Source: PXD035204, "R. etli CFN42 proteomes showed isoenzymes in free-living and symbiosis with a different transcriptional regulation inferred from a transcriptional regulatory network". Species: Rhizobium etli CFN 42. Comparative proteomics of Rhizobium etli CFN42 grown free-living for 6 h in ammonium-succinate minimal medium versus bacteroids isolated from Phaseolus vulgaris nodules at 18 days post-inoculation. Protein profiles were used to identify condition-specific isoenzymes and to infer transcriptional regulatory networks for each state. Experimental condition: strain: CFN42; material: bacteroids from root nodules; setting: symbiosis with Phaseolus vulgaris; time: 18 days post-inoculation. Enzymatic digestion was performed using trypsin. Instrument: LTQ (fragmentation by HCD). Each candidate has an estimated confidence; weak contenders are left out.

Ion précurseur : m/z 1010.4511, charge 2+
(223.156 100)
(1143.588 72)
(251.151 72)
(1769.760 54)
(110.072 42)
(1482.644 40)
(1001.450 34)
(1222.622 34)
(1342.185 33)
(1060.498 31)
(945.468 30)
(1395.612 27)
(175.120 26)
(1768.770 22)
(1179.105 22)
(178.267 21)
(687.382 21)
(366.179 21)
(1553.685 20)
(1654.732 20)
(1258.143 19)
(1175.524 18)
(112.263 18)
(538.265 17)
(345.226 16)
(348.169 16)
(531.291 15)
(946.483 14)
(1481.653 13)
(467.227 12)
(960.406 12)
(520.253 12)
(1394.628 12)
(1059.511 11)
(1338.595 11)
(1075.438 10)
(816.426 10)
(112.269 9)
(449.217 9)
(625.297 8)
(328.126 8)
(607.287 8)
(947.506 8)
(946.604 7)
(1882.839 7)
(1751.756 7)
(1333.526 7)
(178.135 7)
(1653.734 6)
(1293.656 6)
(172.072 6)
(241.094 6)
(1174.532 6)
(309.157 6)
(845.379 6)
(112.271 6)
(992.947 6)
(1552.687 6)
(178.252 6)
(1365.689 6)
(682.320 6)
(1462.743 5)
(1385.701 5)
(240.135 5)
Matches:
1) HIDTASGYDN[Deamidated]EEGVGEGIR (99%)
Formula: C83H126N24O35; Calculated mass: 2018.8817 Da; Mass error: +2.9 ppm; Explained intensity: 64%; Cleavages seen: 15 of 18; Protein: Probable oxidoreductase protein, aldo/keto reductase family (RHE_CH03966, Q2K375); Species: Rhizobium etli; Neutral mass: 2018.888 Da
Peak labels: 175.120 -> y1; 345.226 -> y3; 531.291 -> y5; 687.382 -> y7; 816.426 -> y8; 945.468 -> y9; 1060.498 -> y10; 1175.524 -> y11; 1338.595 -> y12; 1395.612 -> y13; 1482.644 -> y14; 1553.685 -> y15; 1654.732 -> y16; 1769.760 -> y17; 1882.839 -> y18; 251.151 -> b2; 366.179 -> b3; 467.227 -> b4; 538.265 -> b5; 625.297 -> b6; 682.320 -> b7; 845.379 -> b8; 960.406 -> b9; 1075.438 -> b10; 1333.526 -> b12; 1751.756 -> y17-H2O; 348.169 -> b3-H2O; 449.217 -> b4-H2O; 520.253 -> b5-H2O; 607.287 -> b6-H2O; 223.156 -> a2; 1001.450 -> parent-H2O^2; 110.072 -> H immonium